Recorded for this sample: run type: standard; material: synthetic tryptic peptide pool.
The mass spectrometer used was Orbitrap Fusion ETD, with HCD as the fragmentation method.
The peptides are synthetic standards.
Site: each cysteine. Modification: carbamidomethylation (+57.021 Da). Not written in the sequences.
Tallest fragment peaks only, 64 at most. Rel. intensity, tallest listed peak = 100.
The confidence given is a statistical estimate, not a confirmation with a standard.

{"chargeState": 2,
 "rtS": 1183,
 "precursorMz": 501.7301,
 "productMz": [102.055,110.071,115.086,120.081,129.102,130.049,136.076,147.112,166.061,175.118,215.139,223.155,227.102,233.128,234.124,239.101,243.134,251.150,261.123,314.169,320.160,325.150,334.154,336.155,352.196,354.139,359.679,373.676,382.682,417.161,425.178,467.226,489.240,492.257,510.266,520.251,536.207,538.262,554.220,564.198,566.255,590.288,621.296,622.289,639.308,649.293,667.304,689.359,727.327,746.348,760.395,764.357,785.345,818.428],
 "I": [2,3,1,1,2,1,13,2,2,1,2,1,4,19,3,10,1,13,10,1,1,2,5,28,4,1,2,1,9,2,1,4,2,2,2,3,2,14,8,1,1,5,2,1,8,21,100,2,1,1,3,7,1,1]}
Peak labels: {"102.06": "immonium E", "110.07": "immonium H", "136.08": "immonium Y", "223.16": "a2+", "227.10": "internal EP", "233.13": "internal PY-CO", "239.10": "y2+", "251.15": "b2+", "261.12": "internal PY", "325.15": "b6-H2O++", "334.15": "b6++", "336.16": "y3+", "352.20": "b3+", "354.14": "internal HTD", "373.68": "b7-H2O++", "382.68": "b7++", "417.16": "internal TDAE", "425.18": "internal HTDA", "467.23": "b4+", "510.27": "a5+", "520.25": "b5-H2O+", "538.26": "b5+", "639.31": "a6+", "649.29": "b6-H2O+", "667.30": "b6+", "746.35": "b7-H2O+", "764.36": "b7+"}
Peptide: IHTDAEPYG
Estimated probability: 99%
Modified residues: none
Cleavages seen: 6 of 8
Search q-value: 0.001
Measured neutral mass: 1001.446 Da
Peptide ends: one end was not made by the enzyme
Residues whose order the peaks leave open: I1-H2, Y8-G9